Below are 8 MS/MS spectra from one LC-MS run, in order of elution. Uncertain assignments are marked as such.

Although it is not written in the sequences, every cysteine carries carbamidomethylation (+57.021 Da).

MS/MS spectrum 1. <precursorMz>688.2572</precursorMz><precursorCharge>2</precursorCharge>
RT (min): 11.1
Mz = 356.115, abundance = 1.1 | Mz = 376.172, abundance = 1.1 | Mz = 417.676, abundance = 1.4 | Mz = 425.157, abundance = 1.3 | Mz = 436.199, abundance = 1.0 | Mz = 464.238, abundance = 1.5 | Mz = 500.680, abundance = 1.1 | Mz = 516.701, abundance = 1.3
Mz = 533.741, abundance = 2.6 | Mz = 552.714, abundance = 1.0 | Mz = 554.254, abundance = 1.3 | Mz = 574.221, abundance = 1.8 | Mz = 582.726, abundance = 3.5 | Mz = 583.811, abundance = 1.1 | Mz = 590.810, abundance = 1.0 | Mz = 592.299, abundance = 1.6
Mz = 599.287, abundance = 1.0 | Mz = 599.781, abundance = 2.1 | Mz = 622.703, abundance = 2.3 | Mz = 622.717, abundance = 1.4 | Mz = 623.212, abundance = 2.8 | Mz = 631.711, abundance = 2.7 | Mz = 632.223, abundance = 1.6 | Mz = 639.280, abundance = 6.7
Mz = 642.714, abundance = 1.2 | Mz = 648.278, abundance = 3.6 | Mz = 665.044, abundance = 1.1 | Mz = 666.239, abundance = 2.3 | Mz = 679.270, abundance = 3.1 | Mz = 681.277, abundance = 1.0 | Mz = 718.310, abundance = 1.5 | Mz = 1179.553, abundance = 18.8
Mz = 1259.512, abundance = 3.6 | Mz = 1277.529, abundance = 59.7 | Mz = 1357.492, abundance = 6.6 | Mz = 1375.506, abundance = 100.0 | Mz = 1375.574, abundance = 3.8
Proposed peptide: TRS(+79.97)HRDS(+79.97)EDI, possible, 55%; or T(+79.97)RSHRDS(+79.97)EDI, unlikely, 35%
The doubt is over which residue is modified.
From protein: Proliferation marker protein Ki-67 (MKI67, P46013); Protein's organism: Homo sapiens; Neutral mass: 1374.500 Da
Matched peaks under the best match: 376.172 is y3 | 425.157 is b3 | 464.238 is b4-H3PO4 | 500.680 is b7²⁺ | 622.703 is b9²⁺ | 639.280 is p-H3PO4²⁺ | 718.310 is b5 | 1375.506 is p

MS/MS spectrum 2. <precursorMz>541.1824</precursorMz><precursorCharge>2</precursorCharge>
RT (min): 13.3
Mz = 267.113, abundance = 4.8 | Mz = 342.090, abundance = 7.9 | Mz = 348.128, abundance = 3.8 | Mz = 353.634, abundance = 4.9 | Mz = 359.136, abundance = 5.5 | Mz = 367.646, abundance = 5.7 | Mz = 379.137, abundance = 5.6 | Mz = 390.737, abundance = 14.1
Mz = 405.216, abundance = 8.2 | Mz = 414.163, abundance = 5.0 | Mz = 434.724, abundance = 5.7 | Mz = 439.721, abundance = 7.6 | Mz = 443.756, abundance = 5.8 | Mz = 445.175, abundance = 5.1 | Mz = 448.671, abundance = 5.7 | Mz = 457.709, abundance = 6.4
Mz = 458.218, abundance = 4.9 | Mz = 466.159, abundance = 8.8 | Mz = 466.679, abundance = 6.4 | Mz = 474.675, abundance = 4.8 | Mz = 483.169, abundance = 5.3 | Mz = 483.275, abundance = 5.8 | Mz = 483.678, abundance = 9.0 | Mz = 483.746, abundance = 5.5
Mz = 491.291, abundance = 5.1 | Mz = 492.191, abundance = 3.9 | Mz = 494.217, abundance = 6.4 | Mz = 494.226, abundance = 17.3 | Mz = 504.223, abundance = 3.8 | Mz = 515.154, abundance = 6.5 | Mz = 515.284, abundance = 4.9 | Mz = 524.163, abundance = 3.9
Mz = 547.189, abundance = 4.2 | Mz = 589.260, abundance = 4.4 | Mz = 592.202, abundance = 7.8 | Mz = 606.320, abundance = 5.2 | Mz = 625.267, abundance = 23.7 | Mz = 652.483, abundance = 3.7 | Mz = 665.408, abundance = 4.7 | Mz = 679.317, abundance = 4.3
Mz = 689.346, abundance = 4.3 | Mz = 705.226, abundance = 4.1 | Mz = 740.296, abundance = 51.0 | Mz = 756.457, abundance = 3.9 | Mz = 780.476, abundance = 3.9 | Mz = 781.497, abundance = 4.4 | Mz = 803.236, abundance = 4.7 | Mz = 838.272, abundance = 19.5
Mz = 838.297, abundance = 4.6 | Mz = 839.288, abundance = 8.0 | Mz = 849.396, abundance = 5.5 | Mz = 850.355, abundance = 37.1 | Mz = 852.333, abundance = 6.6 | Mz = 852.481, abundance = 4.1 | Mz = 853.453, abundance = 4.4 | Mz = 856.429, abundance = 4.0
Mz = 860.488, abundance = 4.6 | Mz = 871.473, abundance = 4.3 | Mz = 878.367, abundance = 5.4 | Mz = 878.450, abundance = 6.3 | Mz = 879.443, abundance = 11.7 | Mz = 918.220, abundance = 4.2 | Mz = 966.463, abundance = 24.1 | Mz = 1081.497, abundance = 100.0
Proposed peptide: DQDMYS(+79.97)DK, probable, 90%
Precursor mass error: +2.9 ppm; Backbone bonds with an ion: 2 of 7; From protein: Oxysterol-binding protein-related protein 8 (OSBPL8, Q9BZF1); Protein's organism: Homo sapiens; Neutral mass: 1080.350 Da
Matched peaks: 342.090 is b3-NH3 | 492.191 is p-H3PO4²⁺ | 494.226 is y4-H3PO4 | 592.202 is y4 | 625.267 is y5-H3PO4 | 705.226 is y5-H2O | 740.296 is y6-H3PO4 | 838.272 is y6 | 918.220 is b7-NH3

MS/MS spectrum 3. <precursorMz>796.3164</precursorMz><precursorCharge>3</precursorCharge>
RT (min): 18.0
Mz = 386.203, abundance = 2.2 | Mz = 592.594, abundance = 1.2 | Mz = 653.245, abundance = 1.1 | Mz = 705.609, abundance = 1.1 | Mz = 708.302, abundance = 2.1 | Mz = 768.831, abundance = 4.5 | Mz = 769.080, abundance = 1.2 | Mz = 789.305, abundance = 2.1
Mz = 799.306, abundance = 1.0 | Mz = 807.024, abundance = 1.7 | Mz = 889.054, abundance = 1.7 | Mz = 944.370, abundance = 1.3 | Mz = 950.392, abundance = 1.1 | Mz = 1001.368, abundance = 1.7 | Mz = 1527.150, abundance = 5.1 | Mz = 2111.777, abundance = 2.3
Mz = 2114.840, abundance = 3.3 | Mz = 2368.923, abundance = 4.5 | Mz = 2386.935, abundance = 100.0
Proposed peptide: GSQIDSHSSNSNY(+79.97)HDSWETR, unlikely, 25%; or GSQIDSHSSNSNYHDS(+79.97)WETR, unlikely, 10%; or GSQIDSHSSNSNYHDSWET(+79.97)R, unlikely, 10%
The doubt is over which residue is modified.
Neutral mass: 2385.927 Da
Matched peaks under the best match: 386.203 is b4 | 705.609 is y17³⁺ | 708.302 is b7-NH3 | 1001.368 is y16²⁺ | 2111.777 is b18 | 2114.840 is y17 | 2386.935 is p

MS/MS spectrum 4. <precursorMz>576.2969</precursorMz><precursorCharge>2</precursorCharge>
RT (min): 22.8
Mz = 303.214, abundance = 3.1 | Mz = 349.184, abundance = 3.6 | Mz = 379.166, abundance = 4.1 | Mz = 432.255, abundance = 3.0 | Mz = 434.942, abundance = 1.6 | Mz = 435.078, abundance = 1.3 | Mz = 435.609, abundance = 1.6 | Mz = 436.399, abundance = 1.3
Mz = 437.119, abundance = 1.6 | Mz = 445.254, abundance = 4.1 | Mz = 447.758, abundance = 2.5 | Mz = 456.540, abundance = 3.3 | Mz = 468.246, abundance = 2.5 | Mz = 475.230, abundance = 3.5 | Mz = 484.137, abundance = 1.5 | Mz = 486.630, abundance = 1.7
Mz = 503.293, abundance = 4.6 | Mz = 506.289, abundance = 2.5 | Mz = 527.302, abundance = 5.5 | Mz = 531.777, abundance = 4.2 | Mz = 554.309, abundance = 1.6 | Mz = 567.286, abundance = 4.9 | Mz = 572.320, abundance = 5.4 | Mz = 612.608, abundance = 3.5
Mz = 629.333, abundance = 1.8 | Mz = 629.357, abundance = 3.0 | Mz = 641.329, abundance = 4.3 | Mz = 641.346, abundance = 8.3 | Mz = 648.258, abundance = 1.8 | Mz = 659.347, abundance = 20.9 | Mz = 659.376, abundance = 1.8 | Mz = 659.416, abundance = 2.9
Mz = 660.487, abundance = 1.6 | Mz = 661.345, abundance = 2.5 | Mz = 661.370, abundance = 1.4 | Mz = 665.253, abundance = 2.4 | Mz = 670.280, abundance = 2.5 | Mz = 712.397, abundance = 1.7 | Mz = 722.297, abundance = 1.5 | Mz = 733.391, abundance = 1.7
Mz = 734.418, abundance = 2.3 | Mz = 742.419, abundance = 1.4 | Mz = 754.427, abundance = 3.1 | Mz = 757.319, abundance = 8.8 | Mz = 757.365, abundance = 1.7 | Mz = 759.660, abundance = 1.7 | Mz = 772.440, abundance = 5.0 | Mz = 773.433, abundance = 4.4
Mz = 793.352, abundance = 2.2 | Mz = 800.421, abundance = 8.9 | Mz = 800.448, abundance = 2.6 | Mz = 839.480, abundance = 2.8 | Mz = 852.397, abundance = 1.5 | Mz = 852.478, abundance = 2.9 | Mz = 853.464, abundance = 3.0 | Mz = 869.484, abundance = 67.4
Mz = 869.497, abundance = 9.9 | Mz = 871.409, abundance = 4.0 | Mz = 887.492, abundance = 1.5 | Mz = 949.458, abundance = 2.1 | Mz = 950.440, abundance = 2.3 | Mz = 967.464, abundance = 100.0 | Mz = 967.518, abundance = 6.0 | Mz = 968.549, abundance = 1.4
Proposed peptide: ALPLSS(+79.97)AEKR, probable, 90%; or ALPLS(+79.97)SAEKR, unlikely, 5%
The doubt is over which residue is modified.
Precursor mass error: +3.9 ppm; Backbone bonds with an ion: 5 of 9; From protein: Endoribonuclease Dicer (DICER1, Q9UPY3); Protein's organism: Homo sapiens; Neutral mass: 1150.579 Da
Matched peaks under the best match: 303.214 is y2 | 379.166 is y6²⁺ | 432.255 is y3 | 475.230 is y8-H2O²⁺ | 503.293 is y4 | 527.302 is p-H3PO4²⁺ | 567.286 is p-H2O²⁺ | 572.320 is y5-H3PO4 | 659.347 is y6-H3PO4 | 665.253 is internal PLSS(+79.97)AE | 757.319 is y6 | 852.397 is y7-H2O | 869.484 is y8-H3PO4 | 949.458 is y8-H2O | 950.440 is y8-NH3 | 967.464 is y8

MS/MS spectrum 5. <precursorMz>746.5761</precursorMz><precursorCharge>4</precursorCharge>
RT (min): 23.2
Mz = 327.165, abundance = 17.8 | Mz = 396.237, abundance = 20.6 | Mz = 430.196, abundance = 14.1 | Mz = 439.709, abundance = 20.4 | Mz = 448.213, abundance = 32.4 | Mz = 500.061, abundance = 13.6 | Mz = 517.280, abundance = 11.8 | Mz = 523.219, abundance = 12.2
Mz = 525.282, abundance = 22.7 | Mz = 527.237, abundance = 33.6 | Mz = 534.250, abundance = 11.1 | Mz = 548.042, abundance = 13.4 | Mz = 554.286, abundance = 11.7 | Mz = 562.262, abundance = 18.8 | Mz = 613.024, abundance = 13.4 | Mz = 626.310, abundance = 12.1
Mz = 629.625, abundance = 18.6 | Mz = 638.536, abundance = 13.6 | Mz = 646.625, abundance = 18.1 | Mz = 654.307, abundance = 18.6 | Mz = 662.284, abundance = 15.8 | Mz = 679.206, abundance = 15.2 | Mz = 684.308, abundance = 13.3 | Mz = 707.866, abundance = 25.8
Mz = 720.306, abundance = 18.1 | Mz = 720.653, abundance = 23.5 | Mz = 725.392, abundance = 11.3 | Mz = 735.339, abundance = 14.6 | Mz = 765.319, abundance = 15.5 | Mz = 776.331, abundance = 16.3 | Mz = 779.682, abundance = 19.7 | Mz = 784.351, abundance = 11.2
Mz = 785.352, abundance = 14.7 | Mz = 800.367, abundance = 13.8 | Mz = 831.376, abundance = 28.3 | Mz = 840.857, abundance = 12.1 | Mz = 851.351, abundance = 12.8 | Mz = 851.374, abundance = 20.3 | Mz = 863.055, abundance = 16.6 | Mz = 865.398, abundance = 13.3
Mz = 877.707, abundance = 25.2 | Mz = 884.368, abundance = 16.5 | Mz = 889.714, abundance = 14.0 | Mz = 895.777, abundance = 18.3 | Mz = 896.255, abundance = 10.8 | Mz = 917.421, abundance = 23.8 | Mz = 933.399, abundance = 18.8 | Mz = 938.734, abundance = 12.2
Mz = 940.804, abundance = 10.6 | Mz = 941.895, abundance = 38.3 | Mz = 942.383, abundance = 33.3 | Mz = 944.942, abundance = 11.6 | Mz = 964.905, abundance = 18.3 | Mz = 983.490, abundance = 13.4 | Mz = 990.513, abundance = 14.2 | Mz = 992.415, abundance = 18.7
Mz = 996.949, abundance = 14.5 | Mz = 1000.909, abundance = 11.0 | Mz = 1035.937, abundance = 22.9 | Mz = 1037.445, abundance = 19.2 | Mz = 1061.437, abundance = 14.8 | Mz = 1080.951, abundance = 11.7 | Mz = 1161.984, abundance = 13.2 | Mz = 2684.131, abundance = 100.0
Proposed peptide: VAEPGAEATSSTGEESGS(+79.97)EHPPAVPMHNK, possible, 45%; or VAEPGAEATSSTGEES(+79.97)GSEHPPAVPMHNK, possible, 40%
The doubt is over which residue is modified.
From protein: Ribosomal RNA processing protein 1 homolog B (RRP1B, Q14684); Protein's organism: Homo sapiens; Neutral mass: 2982.275 Da
Matched peaks under the best match: 523.219 is y14³⁺ | 626.310 is y5 | 654.307 is b7 | 735.339 is y14-H3PO4²⁺ | 784.351 is y14²⁺ | 941.895 is y17²⁺ | 990.513 is y9 | 992.415 is y18²⁺ | 1035.937 is y19²⁺ | 1080.951 is b23-H3PO4²⁺ | 2684.131 is y26

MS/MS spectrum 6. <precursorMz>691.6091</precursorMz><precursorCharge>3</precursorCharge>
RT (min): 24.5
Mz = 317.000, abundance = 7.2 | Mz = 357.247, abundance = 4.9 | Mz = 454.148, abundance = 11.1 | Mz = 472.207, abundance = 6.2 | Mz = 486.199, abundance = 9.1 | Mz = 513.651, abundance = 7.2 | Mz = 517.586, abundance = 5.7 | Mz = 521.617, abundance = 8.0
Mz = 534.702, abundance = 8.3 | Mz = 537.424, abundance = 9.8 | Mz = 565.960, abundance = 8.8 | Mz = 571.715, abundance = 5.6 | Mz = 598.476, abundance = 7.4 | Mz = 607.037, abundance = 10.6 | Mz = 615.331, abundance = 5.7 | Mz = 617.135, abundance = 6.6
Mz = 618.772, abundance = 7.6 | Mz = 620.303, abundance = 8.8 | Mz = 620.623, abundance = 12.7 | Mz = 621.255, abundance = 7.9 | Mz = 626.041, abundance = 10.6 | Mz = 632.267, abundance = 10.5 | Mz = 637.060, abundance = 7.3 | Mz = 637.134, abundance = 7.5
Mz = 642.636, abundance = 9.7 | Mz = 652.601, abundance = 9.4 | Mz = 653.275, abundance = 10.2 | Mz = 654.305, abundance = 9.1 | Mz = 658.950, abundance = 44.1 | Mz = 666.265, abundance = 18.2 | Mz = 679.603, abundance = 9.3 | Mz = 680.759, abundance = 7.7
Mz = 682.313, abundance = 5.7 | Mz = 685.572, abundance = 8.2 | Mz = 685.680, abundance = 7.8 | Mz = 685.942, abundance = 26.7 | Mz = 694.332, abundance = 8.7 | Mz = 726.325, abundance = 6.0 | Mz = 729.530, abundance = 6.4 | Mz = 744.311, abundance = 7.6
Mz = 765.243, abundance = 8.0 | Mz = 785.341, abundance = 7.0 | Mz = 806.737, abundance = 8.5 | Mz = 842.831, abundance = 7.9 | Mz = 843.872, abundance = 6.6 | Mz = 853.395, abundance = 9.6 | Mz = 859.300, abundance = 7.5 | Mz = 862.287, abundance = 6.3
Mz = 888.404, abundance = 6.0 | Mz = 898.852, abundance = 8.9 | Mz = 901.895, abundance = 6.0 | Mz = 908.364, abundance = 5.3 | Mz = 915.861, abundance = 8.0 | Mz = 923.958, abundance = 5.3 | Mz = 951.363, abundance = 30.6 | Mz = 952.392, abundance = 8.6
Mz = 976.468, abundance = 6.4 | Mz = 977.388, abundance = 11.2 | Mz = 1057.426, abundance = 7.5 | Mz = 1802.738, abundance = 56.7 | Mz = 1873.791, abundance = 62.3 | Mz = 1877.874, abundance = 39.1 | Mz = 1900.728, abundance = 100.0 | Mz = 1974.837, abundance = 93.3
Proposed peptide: TASETRS(+79.97)EGS(+79.97)EYEEIPK, unlikely, 30%; or TASET(+79.97)RSEGS(+79.97)EYEEIPK, unlikely, 20%; or TAS(+79.97)ETRSEGS(+79.97)EYEEIPK, unlikely, 10%; or T(+79.97)ASETRSEGS(+79.97)EYEEIPK, unlikely, 10%
The doubt is over which residue is modified.
Neutral mass: 2071.805 Da
Matched peaks under the best match: 357.247 is y3 | 472.207 is b5-H2O | 534.702 is b10-H3PO4²⁺ | 615.331 is y5 | 658.950 is p-H3PO4³⁺ | 680.759 is b12-H3PO4²⁺ | 685.942 is p-NH3³⁺ | 842.831 is y13²⁺ | 898.852 is y14-NH3²⁺ | 901.895 is y15-H3PO4²⁺ | 976.468 is y8-H3PO4 | 977.388 is y16-H2O²⁺ | 1057.426 is y8-NH3 | 1802.738 is y15-H3PO4 | 1873.791 is y16-H3PO4 | 1900.728 is y15

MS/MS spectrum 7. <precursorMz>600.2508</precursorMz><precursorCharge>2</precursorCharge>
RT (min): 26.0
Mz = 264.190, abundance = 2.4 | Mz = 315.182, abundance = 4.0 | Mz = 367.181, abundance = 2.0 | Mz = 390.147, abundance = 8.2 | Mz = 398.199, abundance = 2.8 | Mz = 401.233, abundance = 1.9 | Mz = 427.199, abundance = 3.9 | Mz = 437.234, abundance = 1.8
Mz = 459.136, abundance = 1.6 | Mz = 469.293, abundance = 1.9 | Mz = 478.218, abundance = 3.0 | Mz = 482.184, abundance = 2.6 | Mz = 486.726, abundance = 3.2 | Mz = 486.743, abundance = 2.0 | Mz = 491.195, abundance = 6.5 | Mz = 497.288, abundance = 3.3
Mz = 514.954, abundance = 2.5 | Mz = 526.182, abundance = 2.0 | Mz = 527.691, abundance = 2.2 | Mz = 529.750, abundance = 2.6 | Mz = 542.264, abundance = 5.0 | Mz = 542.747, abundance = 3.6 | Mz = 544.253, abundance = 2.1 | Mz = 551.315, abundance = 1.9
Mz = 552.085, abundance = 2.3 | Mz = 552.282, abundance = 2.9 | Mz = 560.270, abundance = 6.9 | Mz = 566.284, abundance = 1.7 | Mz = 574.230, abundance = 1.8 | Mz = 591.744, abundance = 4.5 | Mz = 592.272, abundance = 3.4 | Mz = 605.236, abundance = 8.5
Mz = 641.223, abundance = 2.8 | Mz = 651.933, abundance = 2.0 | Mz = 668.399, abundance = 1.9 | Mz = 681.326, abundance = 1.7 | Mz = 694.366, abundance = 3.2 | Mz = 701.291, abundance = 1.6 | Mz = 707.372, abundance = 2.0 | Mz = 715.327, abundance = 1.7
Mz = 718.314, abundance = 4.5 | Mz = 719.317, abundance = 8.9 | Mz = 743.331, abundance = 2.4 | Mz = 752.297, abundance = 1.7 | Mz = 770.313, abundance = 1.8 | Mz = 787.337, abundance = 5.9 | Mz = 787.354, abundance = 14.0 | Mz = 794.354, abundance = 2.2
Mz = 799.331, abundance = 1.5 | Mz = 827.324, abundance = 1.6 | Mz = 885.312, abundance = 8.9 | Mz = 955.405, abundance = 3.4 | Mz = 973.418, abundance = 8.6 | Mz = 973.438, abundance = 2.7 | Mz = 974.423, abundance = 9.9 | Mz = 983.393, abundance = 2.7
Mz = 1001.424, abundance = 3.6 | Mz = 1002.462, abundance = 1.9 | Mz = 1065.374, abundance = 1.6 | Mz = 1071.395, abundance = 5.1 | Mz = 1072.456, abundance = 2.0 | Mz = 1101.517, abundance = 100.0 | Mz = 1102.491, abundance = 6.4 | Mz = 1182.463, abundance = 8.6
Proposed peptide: KWS(+79.97)LNTY(+79.97)K, confident, 99%
Precursor mass error: +3.8 ppm; Backbone bonds with an ion: 6 of 7; From protein: Arfaptin-1 (ARFIP1, P53367); Protein's organism: Homo sapiens; Neutral mass: 1198.487 Da
Matched peaks: 315.182 is b2 | 390.147 is y2 | 482.184 is b3 | 491.195 is y3 | 497.288 is b4-H3PO4 | 527.691 is y7-NH3²⁺ | 591.744 is p-NH3²⁺ | 605.236 is y4 | 701.291 is y5-NH3 | 718.314 is y5 | 787.337 is y6-H3PO4 | 885.312 is y6 | 955.405 is b7-H3PO4 | 973.418 is y7-H3PO4 | 974.423 is y7-H3PO4 13C | 1071.395 is y7

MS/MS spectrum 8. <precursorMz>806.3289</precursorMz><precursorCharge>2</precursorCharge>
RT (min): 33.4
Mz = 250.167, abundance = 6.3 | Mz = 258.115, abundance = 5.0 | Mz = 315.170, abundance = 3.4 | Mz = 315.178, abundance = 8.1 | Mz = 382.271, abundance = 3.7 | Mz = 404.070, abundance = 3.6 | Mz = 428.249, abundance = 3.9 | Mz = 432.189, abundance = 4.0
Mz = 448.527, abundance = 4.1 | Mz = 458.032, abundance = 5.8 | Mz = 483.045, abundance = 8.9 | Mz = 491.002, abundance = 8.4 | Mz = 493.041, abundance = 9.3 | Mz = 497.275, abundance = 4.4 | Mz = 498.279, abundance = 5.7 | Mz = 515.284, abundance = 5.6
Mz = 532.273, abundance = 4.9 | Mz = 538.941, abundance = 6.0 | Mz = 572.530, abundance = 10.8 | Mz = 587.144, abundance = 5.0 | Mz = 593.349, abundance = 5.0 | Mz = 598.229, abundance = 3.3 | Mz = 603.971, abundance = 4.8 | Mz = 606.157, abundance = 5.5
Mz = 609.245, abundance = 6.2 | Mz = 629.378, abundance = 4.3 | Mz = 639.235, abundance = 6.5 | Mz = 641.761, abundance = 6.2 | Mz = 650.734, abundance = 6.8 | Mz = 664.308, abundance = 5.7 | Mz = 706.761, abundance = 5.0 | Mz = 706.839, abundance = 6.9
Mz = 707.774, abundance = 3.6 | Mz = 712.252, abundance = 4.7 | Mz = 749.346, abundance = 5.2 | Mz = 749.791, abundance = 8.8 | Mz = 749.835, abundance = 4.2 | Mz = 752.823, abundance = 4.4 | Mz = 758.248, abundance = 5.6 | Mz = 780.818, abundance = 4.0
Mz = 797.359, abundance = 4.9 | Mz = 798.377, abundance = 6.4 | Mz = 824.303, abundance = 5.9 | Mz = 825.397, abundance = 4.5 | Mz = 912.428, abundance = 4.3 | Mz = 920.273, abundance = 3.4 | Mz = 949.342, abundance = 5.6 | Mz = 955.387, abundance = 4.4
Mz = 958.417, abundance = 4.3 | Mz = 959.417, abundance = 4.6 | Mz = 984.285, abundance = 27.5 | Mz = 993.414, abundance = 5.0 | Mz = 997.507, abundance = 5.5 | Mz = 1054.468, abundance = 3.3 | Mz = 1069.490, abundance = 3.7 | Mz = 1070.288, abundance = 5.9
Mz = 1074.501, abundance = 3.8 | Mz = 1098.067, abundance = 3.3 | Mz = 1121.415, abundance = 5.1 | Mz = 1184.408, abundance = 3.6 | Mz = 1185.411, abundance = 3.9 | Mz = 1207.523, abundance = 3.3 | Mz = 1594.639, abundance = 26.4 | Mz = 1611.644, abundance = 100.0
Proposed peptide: ISLNSLCY(+79.97)GDM(+15.99)DK, probable, 90%
Precursor mass error: +4.6 ppm; Backbone bonds with an ion: 4 of 12; From protein: Copine-3 (CPNE3, O75131); Protein's organism: Homo sapiens; Neutral mass: 1610.643 Da
Matched peaks: 428.249 is b4 | 497.275 is b5-H2O | 515.284 is b5 | 749.791 is y12²⁺ | 984.285 is y7 | 1184.408 is y9 | 1185.411 is y9 13C | 1611.644 is p

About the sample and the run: Material from Homo sapiens was analysed. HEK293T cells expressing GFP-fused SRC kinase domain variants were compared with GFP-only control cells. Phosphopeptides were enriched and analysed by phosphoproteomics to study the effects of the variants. Sample details: strain: HEK293T; material: cell lysate; extract: TiO2 phosphopeptide enrichment. Proteins were proteolysed with trypsin.